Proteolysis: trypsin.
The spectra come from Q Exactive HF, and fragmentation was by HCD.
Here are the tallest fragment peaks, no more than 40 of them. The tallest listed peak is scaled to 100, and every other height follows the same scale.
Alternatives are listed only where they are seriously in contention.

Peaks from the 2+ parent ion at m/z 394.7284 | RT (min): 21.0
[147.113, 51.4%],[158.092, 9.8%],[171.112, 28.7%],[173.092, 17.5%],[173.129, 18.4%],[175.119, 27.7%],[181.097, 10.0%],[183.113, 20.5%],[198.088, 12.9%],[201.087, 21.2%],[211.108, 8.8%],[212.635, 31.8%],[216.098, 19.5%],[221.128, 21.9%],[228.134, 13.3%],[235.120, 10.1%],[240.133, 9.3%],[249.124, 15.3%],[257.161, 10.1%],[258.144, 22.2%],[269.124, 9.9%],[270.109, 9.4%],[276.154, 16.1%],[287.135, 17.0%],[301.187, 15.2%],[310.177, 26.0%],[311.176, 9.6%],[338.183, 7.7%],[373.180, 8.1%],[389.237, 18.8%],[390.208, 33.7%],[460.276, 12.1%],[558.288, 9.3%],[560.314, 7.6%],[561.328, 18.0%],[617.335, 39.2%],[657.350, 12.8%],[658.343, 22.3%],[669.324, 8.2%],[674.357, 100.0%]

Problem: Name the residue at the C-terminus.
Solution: Lysine, written K.

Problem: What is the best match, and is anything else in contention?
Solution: NITALEK
Confidence in the match: 90%
Next best: NTIALEK, 5%

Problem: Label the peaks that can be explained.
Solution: 147.11 y1, 276.15 y2, 389.24 y3, 460.28 y4, 561.33 y5, 228.13 b2, 258.14 y2-H2O, 211.11 b2-NH3, 311.18 b3-H2O, 301.19 a3

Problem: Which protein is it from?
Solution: Tektin-1 (TEKT1, Q969V4), residues 295 to 301.

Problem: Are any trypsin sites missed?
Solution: Zero missed sites.

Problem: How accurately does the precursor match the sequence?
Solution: Calculated m/z: 394.7293; error: -2.2 ppm.